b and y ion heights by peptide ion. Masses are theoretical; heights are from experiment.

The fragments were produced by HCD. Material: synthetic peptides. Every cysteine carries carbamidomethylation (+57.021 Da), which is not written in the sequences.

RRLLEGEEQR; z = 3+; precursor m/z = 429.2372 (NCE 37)
mz=157.1084 int=28 (b2++)
mz=175.1190 int=62 (y1)
mz=270.1924 int=10 (b4++)
mz=303.1775 int=100 (y2)
mz=313.2095 int=7 (b2)
mz=334.7137 int=19 (b5++)
mz=363.2245 int=29 (b6++)
mz=427.7458 int=82 (b7++)
mz=432.2201 int=49 (y3)
mz=492.2671 int=64 (b8++)
mz=556.2964 int=21 (b9++)
mz=561.2627 int=22 (y4)
mz=565.3016 int=18 (y9++)
mz=618.2842 int=99 (y5)
mz=747.3268 int=45 (y6)
mz=854.4843 int=7 (b7)
mz=860.4108 int=12 (y7)
mz=973.4949 int=9 (y8)

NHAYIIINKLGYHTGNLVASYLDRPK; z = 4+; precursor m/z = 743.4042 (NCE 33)
mz=147.1128 int=27 (y1)
mz=244.1656 int=16 (y2)
mz=252.1091 int=92 (b2)
mz=258.1505 int=8 (y4++)
mz=323.1462 int=51 (b3)
mz=400.2667 int=29 (y3)
mz=439.7402 int=6 (y7++)
mz=486.2096 int=31 (b4)
mz=515.2936 int=24 (y4)
mz=599.2936 int=59 (b5)
mz=603.9847 int=22 (b16+++)
mz=628.3777 int=41 (y5)
mz=641.6794 int=8 (b17+++)
mz=712.3777 int=43 (b6)
mz=769.4174 int=10 (b13++)
mz=791.4410 int=31 (y6)
mz=878.4730 int=73 (y7)
mz=895.9628 int=14 (y16++)
mz=905.4734 int=20 (b16++)
mz=949.5101 int=100 (y8)
mz=952.5049 int=10 (y17++)
mz=962.0154 int=10 (b17++)
mz=1048.5786 int=31 (y9)
mz=1067.5996 int=8 (b9)
mz=1073.5739 int=12 (y19++)
mz=1332.7271 int=8 (y12)

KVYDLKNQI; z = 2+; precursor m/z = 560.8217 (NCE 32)
mz=132.1019 int=11 (y1)
mz=228.1707 int=37 (b2)
mz=260.1605 int=11 (y2)
mz=374.2034 int=26 (y3)
mz=391.2340 int=21 (b3)
mz=431.2451 int=16 (b7++)
mz=495.2744 int=21 (b8++)
mz=502.2984 int=58 (y4)
mz=506.2609 int=42 (b4)
mz=615.3824 int=58 (y5)
mz=619.3450 int=42 (b5)
mz=730.4094 int=32 (y6)
mz=747.4399 int=32 (b6)
mz=861.4828 int=26 (b7)
mz=893.4727 int=100 (y7)
mz=992.5411 int=42 (y8)

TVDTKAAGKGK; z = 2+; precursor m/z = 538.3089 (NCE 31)
mz=147.1128 int=51 (y1)
mz=201.1234 int=59 (b2)
mz=204.1343 int=38 (y2)
mz=316.1503 int=29 (b3)
mz=332.2292 int=7 (y3)
mz=380.7374 int=40 (y8++)
mz=389.2507 int=16 (y4)
mz=417.1980 int=13 (b4)
mz=438.2509 int=66 (y9++)
mz=460.2878 int=22 (y5)
mz=487.7851 int=31 (y10++)
mz=531.3250 int=54 (y6)
mz=616.3301 int=10 (b6)
mz=659.4199 int=28 (y7)
mz=760.4676 int=25 (y8)
mz=872.4836 int=10 (b9)
mz=875.4945 int=100 (y9)

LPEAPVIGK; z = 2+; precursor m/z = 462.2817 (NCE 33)
mz=147.1128 int=6 (y1)
mz=204.1343 int=17 (y2)
mz=211.1441 int=5 (b2)
mz=257.1734 int=1 (y5++)
mz=317.2183 int=14 (y3)
mz=340.1867 int=3 (b3)
mz=405.7396 int=100 (y8++)
mz=411.2238 int=2 (b4)
mz=416.2867 int=2 (y4)
mz=513.3395 int=25 (y5)
mz=584.3766 int=29 (y6)
mz=607.3450 int=7 (b6)
mz=713.4192 int=28 (y7)
mz=810.4720 int=14 (y8)

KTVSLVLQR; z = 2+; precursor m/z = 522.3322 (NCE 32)
mz=175.1190 int=10 (y1)
mz=230.1499 int=10 (b2)
mz=303.1775 int=4 (y2)
mz=329.2183 int=4 (b3)
mz=416.2616 int=13 (y3)
mz=515.3300 int=20 (y4)
mz=529.3344 int=4 (b5)
mz=628.4141 int=21 (y5)
mz=715.4461 int=71 (y6)
mz=741.4869 int=1 (b7)
mz=814.5145 int=89 (y7)
mz=915.5622 int=100 (y8)

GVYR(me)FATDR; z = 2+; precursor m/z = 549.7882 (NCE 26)
mz=157.0972 int=2 (b2)
mz=175.1190 int=92 (y1)
mz=290.1459 int=1 (y2)
mz=320.1605 int=2 (b3)
mz=391.1936 int=2 (y3)
mz=462.2307 int=5 (y4)
mz=490.2773 int=5 (b4)
mz=609.2991 int=19 (y5)
mz=708.3828 int=6 (b6)
mz=809.4304 int=8 (b7)
mz=924.4574 int=100 (b8)
mz=942.4792 int=10 (y7)

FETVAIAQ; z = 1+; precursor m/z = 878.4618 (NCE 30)
mz=147.0764 int=54 (y1)
mz=218.1135 int=82 (y2)
mz=277.1183 int=87 (b2)
mz=378.1660 int=100 (b3)
mz=477.2344 int=48 (b4)
mz=548.2715 int=95 (b5)